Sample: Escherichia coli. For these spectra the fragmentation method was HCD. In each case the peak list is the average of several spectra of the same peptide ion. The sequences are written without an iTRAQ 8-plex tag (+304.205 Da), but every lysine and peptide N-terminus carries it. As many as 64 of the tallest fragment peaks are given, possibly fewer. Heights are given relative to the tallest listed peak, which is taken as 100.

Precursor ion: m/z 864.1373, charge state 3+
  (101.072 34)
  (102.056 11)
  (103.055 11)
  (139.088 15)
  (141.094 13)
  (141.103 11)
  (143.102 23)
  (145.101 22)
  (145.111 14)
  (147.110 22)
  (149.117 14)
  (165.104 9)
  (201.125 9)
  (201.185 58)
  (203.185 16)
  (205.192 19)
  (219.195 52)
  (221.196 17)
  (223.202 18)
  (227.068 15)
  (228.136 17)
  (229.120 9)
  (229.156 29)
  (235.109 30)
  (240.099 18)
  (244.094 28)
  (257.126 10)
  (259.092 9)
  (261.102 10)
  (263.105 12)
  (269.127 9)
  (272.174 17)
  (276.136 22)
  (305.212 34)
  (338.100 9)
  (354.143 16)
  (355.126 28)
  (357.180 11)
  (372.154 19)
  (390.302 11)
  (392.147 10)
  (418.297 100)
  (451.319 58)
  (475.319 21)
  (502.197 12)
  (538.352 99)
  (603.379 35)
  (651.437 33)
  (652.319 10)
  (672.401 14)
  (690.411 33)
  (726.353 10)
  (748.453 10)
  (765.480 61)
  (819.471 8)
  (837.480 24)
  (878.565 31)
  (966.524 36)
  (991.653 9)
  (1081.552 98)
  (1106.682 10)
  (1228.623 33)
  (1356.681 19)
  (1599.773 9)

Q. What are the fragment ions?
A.
y1 +K 451.32
y2 +S 538.35
y3 +L 651.44
y4 +N 765.48
y5 +L 878.57
y6 +L 991.65
y7 +D 1106.68
b1 +I 418.30
b2 +G 475.32
b4 +GA 603.38
b5 +S 690.41
b6 +F 837.48
b7 +E 966.52
b8 +D 1081.55
b9 +F 1228.62
b10 +Q 1356.68
b12 +QD 1599.77
y4-NH3 748.45
b5-H2O 672.40
b6-H2O 819.47
a1 390.30
internal-LS 201.13
internal-LN 228.14
internal-DL 229.12
internal-SF 235.11
internal-QD 244.09
internal-QQ 257.13
internal-DF 263.11
internal-FQ 276.14
internal-QDL 357.18
internal-QQD 372.15
internal-FED 392.15
imm. Q 101.07
imm. E 102.06
intact tag 305.21

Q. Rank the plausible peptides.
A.
1) IGGASFEDFQQDLLNLSK	0.99

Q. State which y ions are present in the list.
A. y1, y2, y3, y4, y5, y6 and y7.

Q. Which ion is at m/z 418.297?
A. m/z 418.297 is labelled b1, which refers to the first residue (I), charge 1+.